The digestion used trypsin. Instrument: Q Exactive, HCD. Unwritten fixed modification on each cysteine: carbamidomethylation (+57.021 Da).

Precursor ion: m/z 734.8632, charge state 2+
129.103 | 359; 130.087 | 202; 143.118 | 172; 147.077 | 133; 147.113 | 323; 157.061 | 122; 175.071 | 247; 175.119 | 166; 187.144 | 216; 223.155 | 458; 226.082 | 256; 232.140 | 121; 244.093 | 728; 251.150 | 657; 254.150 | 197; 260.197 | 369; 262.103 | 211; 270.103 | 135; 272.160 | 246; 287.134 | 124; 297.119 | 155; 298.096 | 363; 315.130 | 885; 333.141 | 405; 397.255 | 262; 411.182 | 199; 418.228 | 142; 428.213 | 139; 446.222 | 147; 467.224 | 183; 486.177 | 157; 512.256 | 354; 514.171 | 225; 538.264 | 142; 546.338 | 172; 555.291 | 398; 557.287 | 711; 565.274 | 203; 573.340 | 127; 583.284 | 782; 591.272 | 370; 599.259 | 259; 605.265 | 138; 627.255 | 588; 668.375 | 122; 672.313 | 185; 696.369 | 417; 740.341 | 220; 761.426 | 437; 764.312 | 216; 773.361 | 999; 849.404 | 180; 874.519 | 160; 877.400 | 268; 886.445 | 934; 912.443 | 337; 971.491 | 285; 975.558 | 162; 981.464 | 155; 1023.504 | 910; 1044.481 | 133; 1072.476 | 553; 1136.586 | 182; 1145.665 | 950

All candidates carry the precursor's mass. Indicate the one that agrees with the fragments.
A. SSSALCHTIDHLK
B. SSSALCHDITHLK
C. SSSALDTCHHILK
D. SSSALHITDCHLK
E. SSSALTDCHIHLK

The answer is SSSALHITDCHLK, option D.

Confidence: 0.99
Annotation:
129.10: y1-H2O
130.09: y1-NH3
147.08: a2
147.11: y1
157.06: b2-H2O
175.07: b2
223.16: int. LH-CO
244.09: b3-H2O
251.15: int. LH
254.15: int. SAL-H2O
260.20: y2
262.10: b3
270.10: int. CH-CO
272.16: int. SAL
298.10: int. CH
315.13: b4-H2O
333.14: b4
397.26: y3
411.18: int. CHL
418.23: a5
428.21: b5-H2O
446.22: b5
467.22: int. HITD
512.26: y8²⁺
514.17: int. TDCH
555.29: a6
557.29: y4
565.27: b6-H2O
583.28: b6
605.27: b11²⁺
668.38: a7
672.31: y5
696.37: b7
773.36: y6
886.45: y7
912.44: b9
1023.50: y8
1044.48: a10
1072.48: b10
1136.59: y9